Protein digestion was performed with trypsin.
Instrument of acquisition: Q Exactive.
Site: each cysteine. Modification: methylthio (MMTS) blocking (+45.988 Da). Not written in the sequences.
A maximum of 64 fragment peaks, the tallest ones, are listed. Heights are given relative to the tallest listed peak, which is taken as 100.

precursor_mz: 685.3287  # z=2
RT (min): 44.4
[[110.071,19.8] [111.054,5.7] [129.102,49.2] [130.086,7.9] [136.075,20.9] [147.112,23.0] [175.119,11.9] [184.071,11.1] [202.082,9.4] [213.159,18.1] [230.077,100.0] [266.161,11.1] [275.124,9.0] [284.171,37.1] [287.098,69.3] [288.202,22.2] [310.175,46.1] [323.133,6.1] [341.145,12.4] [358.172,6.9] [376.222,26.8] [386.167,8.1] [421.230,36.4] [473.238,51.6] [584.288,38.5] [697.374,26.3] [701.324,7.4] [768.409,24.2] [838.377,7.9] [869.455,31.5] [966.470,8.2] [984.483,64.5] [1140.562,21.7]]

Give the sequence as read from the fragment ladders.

In neutral form, the 2+ precursor at m/z 685.3287 has a mass of 1368.643 Da.

For the y series, read from the C-terminus and start from water plus a proton (19.018):
y1 147.112: +128.094 = K
y2 284.171: +137.059 = H
y3 421.230: +137.059 = H
y4 584.288: +163.058 = Y
y5 697.374: +113.086 = L/I
y6 768.409: +71.035 = A
y7 869.455: +101.046 = T
y8 984.483: +115.028 = D
y10 1140.562: +156.079 = a gap that fits G + V (order open)
Subtract the last y ion from the whole peptide (MH+): 229.09 = a gap that fits D + N, or Q + T (order open)

b ladder as read from the N-terminus, with a proton (1.007) as the base:
b2 230.077: +229.070 = a gap that fits D + N (order open)
b3 287.098: +57.021 = G
b4 386.167: +99.069 = V

So far the sequence reads {229.070}GVDTALYHHK, with masses in place of the unread parts. Each L may be isoleucine.

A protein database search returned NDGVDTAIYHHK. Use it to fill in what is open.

229.070 Da is ND, whose residues add up to 229.070.
Peptide mass: 1368.642 Da (calculated).

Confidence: 99%
Labelled peaks: 147.112 [y1], 284.171 [y2], 421.230 [y3], 584.288 [y4], 697.374 [y5], 768.409 [y6], 869.455 [y7], 984.483 [y8], 1140.562 [y10], 230.077 [b2], 287.098 [b3], 386.167 [b4], 129.102 [y1-H2O], 130.086 [y1-NH3], 266.161 [y2-H2O], 966.470 [y8-H2O], 202.082 [a2], 358.172 [a4], 275.124 [internal-HH], 110.071 [H immonium], 136.075 [Y immonium]